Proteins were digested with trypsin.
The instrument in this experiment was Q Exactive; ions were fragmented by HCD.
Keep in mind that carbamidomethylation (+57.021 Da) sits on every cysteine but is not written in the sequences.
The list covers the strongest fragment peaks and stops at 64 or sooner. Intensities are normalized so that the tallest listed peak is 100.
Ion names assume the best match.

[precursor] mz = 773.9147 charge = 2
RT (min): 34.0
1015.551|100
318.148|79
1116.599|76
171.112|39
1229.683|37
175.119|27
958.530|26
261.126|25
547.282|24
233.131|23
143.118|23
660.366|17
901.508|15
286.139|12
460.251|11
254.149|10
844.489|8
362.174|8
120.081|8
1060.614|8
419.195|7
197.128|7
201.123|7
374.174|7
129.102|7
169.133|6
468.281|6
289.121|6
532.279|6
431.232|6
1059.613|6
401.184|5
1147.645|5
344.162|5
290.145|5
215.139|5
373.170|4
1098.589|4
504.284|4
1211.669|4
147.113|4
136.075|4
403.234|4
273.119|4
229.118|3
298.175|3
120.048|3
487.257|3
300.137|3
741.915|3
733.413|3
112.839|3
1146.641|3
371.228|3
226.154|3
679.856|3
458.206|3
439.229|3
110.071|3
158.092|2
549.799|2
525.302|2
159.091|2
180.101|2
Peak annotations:
  175.12 y1 +R
  290.15 y2 +D
  403.23 y3 +L
  460.25 y4 +G
  547.28 y5 +S
  660.37 y6 +L
  844.49 y8 +AL
  901.51 y9 +G
  958.53 y10 +G
  1015.55 y11 +G
  1116.60 y12 +T
  1229.68 y13 +L
  171.11 b2 +GI
  318.15 b3 +M[Oxidation]
  431.23 b4 +L
  532.28 b5 +T
  158.09 y1-17
  273.12 y2-17
  1098.59 y12-18
  549.80 y12-18^2+
  1211.67 y13-18
  679.86 y14-18^2+
  254.15 b3-64
  300.14 b3-18
  468.28 b5-64
  525.30 b6-64
  143.12 a2
  504.28 a5
  741.92 p-64^2+
  197.13 int LT-18
  201.12 int LS
  215.14 int LT
  229.12 int LD
  233.13 int IM[Oxidation]-28
  261.13 int IM[Oxidation]
  286.14 int GLD
  344.16 int M[Oxidation]LT-18
  362.17 int M[Oxidation]LT
  371.23 int LLSG
  373.17 int SGLD
  419.20 int M[Oxidation]LTG
Top hit: GIM[Oxidation]LTGGGALLSGLDR
ID confidence: 0.99
Modified residues: oxidation on M3
Formula: C65H115N19O22S
Calculated mass: 1545.8185 Da
Cleavages seen: 13 of 15
Protein: Cell shape-determining protein MreB (mreB, A3DBK0)
Observed mass: 1545.815 Da
Stretches of unproven order: G1-I2, A9-L10